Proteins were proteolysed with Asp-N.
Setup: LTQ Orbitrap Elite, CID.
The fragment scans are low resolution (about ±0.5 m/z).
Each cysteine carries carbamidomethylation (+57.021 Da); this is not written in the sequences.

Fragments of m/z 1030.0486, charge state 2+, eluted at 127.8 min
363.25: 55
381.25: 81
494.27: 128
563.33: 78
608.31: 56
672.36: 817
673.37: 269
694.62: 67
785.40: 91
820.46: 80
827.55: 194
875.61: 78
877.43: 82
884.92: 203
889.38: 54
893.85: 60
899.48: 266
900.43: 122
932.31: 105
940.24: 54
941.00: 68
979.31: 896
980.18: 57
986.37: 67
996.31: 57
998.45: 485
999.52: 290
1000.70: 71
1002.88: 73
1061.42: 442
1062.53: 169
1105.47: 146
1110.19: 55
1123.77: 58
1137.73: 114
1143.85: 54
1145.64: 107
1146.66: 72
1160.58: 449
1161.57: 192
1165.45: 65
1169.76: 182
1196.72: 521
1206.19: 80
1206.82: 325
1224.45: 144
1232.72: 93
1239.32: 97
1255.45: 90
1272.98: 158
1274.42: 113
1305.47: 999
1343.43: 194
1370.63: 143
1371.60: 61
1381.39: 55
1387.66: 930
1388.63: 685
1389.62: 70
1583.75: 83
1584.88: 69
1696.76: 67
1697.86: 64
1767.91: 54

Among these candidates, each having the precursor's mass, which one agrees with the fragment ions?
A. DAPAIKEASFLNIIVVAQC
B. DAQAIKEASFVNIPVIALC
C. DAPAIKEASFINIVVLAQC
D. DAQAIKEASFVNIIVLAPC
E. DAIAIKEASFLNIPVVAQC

Best fit: B

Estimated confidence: almost certain
Fragment annotation:
363.25: y3
672.36: y6
785.40: y7
899.48: y8
998.45: y9
1145.64: y10
1232.72: y11
827.55: b8
1061.42: b10
1160.58: b11
1387.66: b13
1583.75: b15
1696.76: b16
1767.91: b17
941.00: b18++
1370.63: b13-NH3
673.37: y6 isotope
900.43: y8 isotope
999.52: y9 isotope
1062.53: b10 isotope
1146.66: y10 isotope
1161.57: b11 isotope
1371.60: b13-NH3 isotope
1388.63: b13 isotope
1584.88: b15 isotope
1697.86: b16 isotope